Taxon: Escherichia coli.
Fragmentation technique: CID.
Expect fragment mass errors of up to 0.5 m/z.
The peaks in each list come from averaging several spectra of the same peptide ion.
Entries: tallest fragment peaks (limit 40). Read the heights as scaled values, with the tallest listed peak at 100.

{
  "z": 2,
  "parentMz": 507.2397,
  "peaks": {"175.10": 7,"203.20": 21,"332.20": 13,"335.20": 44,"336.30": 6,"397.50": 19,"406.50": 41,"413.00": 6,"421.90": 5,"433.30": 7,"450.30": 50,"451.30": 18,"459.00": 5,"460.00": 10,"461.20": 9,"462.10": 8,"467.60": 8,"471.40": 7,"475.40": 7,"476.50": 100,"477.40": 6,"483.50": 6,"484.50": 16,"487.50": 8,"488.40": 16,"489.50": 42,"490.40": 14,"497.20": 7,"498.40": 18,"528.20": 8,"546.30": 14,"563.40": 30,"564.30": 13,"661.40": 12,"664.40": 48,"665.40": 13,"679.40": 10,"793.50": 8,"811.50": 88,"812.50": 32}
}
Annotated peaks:
y2 335.20
y3 450.30
y4 563.40
y5 664.40
y6 811.50
y6++ 406.50
b2 203.20
b6 679.40
y6-H2O 793.50
y6-H2O++ 397.50
b3-H2O 332.20
b6-H2O 661.40
y4-NH3 or b5-H2O 546.30
p-H2O++ 498.40
y5 iso1 665.40
y6 iso1 812.50
Sequence: TTFTIDC[Carbamidomethyl]R, almost certain
Mods: carbamidomethylation on C7
Chemical formula: C42H68N12O15S
Share of listed intensity explained: 58%
Backbone bonds with an ion: 5 of 7